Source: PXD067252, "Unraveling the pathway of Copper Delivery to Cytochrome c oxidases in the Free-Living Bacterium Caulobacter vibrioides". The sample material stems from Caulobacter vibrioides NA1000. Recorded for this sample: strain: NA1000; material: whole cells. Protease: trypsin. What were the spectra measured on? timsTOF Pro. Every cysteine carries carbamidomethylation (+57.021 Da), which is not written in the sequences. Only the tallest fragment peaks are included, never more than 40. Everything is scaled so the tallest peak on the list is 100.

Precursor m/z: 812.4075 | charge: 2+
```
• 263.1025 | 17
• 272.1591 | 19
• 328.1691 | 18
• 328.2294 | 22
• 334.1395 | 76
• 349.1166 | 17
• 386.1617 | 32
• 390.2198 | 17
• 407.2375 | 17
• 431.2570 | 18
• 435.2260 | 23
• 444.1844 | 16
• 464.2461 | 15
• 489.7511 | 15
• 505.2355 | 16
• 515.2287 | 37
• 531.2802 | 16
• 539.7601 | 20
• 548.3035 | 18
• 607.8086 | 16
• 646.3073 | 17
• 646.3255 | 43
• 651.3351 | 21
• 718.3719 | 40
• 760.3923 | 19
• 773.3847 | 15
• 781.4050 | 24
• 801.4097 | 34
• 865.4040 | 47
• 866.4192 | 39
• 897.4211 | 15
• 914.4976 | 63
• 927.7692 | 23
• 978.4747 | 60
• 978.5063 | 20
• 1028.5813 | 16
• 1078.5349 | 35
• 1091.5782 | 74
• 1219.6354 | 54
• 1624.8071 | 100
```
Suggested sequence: FDAAGAILM(+15.99)ASENAVK
How sure: 99%
Runners-up: none in contention
Chemical formula: C70H114N18O24S | Mass error: +1.9 ppm | Matched intensity: 46% | Bonds covered: 8 of 15 | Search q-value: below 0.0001 | Protein match: Isovaleryl-CoA dehydrogenase, mitochondrial (CCNA_02254, A0A0H3C9D3) | Protein positions: 320-335 | Taxon: Caulobacter vibrioides | Residues the ladder does not order: F1-D2, G5-A6, A10-E12, N13-K16
Ions assigned:
334.14	b3
1091.58	y10
914.50	y9-64
1219.64	y12
865.40	y8
646.33	b7
718.37	y7
515.23	b6-18
801.41	y8-64
978.51	y9
431.26	y4
263.10	b2
444.18	b5-18
489.75	y9(2+)